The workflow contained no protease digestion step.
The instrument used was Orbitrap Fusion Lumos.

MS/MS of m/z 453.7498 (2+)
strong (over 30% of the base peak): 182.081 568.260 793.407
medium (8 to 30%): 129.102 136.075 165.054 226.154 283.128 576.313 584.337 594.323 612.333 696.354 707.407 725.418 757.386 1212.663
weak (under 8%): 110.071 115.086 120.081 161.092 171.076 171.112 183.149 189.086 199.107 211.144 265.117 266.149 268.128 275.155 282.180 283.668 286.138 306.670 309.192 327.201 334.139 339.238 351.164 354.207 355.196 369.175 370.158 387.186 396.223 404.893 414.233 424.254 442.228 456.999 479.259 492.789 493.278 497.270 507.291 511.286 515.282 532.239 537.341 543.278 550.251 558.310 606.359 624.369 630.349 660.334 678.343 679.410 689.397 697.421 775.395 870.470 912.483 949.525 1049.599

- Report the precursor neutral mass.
  (m/z − 1.00728) × 2 = 905.485 Da.

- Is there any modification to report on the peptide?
  No, none.

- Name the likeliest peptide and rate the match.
  LPKPTSTY
ID confidence: 0.99

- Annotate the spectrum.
  y1 182.081, y2 283.128, y3 370.158, y5 568.260, y6 696.354, y7 793.407, b2 211.144, b3 339.238, b5 537.341, b6 624.369, b7 725.418, y2-H2O 265.117, y5-H2O 550.251, y6-H2O 678.343, y7-H2O 775.395, b6-H2O 606.359, b7-H2O 707.407, b7-H2O++ 354.207, a2 183.149, a7 697.421, int. TS-CO 161.092, int. TS-H2O 171.076, int. PT-CO 171.112, int. TS 189.086, int. PT 199.107, int. PK 226.154, int. PTS-H2O 268.128, int. PTS 286.138, int. KPT-H2O 309.192, int. KPT 327.201, int. PTST 387.186, int. KPTS 414.233, int. PKPT 424.254, int. PKPTS 511.286, int. PKPTST 612.333, immonium Y 136.075

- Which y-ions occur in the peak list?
  y1, y2, y3, y5, y6 and y7.

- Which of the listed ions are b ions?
  b2, b3, b5, b6 and b7.

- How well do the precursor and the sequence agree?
  Compared with the calculated m/z (453.7502), the error amounts to -0.9 ppm.

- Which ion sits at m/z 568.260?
  m/z 568.260, ion y5, the last 5 residues (PTSTY), charge 1+.